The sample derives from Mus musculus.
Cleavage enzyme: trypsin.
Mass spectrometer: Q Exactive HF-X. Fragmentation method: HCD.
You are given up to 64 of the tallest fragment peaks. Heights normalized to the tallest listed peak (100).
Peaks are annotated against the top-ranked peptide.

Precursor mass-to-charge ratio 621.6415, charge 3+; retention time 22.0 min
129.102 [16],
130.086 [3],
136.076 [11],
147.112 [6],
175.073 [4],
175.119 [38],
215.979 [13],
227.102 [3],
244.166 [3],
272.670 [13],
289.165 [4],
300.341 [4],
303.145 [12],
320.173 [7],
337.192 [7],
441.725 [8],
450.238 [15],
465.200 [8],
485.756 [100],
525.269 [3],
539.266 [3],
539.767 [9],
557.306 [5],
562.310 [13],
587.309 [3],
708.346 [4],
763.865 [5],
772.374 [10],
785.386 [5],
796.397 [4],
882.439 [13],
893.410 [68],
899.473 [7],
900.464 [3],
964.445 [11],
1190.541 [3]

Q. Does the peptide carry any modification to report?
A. Negative.

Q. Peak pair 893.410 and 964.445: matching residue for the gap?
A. The spacing comes out at 71.035. That corresponds to alanine (A), residue mass 71.037.

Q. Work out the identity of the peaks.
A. y1 175.12 | y2 289.17 | y4^2+ 272.67 | y5^2+ 337.19 | y7 899.47 | y7^2+ 450.24 | y8^2+ 485.76 | y12^2+ 708.35 | y13^2+ 772.37 | b2 320.17 | b7 893.41 | b8 964.45 | b10 1190.54 | y6-17 785.39 | y7-17 882.44 | y7-17^2+ 441.73 | y13-17^2+ 763.87 | b2-17 303.15 | int. PE 227.10 | Y immonium 136.08

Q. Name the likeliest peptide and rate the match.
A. YRQTTQDAPEEVRNR - 0.99

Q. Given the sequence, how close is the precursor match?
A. The calculated m/z is 621.6416, so the error is -0.2 ppm.

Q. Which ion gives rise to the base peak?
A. The peak at m/z 485.756 is y8^2+: the last 8 residues (APEEVRNR), charge 2+.

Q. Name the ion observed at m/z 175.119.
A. m/z 175.119 = y1; the last residue (R), charge 1+.

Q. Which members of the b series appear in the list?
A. b2, b7, b8 and b10.